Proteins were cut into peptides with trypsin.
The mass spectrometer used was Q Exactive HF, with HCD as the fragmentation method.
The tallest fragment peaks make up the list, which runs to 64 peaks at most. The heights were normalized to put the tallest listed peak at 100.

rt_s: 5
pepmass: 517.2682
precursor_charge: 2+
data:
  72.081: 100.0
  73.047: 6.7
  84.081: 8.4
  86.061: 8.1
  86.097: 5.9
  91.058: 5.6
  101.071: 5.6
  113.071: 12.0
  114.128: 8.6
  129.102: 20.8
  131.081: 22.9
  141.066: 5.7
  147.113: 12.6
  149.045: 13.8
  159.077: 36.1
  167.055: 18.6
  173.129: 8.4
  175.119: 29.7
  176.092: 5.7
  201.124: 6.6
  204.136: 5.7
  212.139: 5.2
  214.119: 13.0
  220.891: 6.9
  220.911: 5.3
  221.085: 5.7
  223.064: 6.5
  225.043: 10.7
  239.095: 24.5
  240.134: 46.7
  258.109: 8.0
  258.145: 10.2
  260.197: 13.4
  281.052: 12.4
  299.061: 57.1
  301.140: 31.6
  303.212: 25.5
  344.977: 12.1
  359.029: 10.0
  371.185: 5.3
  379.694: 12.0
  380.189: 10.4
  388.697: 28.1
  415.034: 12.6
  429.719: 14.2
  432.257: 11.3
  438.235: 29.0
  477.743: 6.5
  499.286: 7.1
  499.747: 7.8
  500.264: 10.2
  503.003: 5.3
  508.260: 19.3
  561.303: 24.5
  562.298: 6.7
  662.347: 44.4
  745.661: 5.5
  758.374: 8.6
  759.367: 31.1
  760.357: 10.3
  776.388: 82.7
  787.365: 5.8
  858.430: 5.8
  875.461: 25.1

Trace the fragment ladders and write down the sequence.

The neutral mass of the precursor (m/z 517.2682, 2+) is 1032.522 Da.

y series (read from the C-terminus; start 19.018, water plus a proton):
y1 175.119: +156.101 = R
y2 303.212: +128.093 = K
y3 432.257: +129.045 = E
y4 561.303: +129.046 = E
y5 662.347: +101.044 = T
y6 776.388: +114.041 = N
y7 875.461: +99.073 = V
Beyond the last y ion, up to the whole peptide (MH+): 158.07 = a gap that fits A + S, or G + T (order open)

From a start of one proton (1.007), the b ions read from the N-terminal end:
b2 159.077: +158.070 = a gap that fits A + S, or G + T (order open)
b3 258.145: +99.068 = V

Together the steps give [158.070 Da]VNTEEKR, with each open stretch written as its mass.

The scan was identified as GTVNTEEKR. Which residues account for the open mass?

GT weighs 158.069, for the gap of 158.070.
Total: 1032.520 Da calculated, 1032.522 Da from the precursor.

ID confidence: 99%
Fragment assignments: 175.119 is y1+, 303.212 is y2+, 432.257 is y3+, 561.303 is y4+, 662.347 is y5+, 776.388 is y6+, 388.697 is y6++, 875.461 is y7+, 438.235 is y7++, 159.077 is b2+, 258.145 is b3+, 758.374 is y6-H2O+, 759.367 is y6-NH3+, 379.694 is y6-H2O++, 380.189 is y6-NH3++, 858.430 is y7-NH3+, 429.719 is y7-NH3++, 141.066 is b2-H2O+, 240.134 is b3-H2O+, 131.081 is a2+, 508.260 is prec-H2O++, 173.129 is internal-TV-CO, 201.124 is internal-TV, 214.119 is internal-VN, 72.081 is V immonium, 84.081 is K-NH3 immonium